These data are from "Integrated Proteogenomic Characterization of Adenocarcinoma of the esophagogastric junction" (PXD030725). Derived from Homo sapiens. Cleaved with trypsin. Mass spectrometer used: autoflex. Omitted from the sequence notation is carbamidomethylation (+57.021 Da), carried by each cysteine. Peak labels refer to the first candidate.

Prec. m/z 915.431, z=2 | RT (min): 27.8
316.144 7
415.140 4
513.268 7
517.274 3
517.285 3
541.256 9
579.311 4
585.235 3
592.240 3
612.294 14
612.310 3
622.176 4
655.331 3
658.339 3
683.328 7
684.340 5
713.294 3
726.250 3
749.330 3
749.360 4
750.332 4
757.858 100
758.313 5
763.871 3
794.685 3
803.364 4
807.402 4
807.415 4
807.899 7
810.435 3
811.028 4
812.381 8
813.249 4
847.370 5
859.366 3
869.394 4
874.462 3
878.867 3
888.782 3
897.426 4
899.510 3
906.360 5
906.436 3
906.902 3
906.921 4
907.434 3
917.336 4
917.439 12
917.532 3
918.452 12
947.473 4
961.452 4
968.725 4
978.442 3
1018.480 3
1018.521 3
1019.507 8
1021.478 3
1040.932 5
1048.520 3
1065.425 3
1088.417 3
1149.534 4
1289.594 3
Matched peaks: 517.29 is y4 | 961.45 is y8 | 1018.48 is y9 +G | 655.33 is y11^2 +YK | 812.38 is b6 | 869.39 is b7 +G | 750.33 is b13^2 | 906.44 is precursor-18^2 | 906.92 is precursor-17^2
Putative IDs:
1) GYNWYKGETVDAN[Deamidated]RR - uncertain
Measured neutral mass: 1828.847 Da